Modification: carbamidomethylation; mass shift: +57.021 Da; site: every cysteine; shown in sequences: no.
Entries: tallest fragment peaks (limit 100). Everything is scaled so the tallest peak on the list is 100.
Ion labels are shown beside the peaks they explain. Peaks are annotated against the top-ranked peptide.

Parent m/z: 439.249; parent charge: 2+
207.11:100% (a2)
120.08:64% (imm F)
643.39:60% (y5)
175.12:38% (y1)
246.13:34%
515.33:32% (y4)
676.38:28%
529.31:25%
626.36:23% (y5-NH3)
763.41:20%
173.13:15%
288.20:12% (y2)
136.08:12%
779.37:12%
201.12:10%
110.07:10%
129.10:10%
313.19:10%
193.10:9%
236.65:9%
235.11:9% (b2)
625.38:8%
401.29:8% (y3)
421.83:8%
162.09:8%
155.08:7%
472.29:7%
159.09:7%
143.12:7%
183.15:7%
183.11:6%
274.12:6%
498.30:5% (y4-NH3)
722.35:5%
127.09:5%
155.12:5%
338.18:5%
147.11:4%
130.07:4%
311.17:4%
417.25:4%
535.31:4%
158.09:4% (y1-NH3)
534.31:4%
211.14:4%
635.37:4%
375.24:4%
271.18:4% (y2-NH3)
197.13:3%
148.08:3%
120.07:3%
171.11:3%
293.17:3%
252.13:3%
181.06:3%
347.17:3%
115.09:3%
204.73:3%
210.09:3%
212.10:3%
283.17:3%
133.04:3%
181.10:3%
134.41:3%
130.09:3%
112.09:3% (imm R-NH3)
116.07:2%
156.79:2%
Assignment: SFQNLLR
Estimated confidence: almost certain
Runners-up: none found
Bond coverage: 5 of 6
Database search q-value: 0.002
Neutral mass: 876.483 Da

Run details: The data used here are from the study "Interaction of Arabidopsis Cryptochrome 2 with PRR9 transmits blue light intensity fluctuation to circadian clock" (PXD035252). This one is from Arabidopsis thaliana. Sample conditions: genotype: PRR9:PRR9-GFP transgenic; material: seedlings; treatment: blue light 40 µmol m-2 s-1; time: 5 h blue light from ZT0 (ZT5); medium: MS medium with 3% sucrose; extract: GFP-Trap immunoprecipitation of PRR9-GFP, on-bead trypsin digest. Enzyme: trypsin. Instrument and fragmentation method: Orbitrap Fusion Lumos, HCD.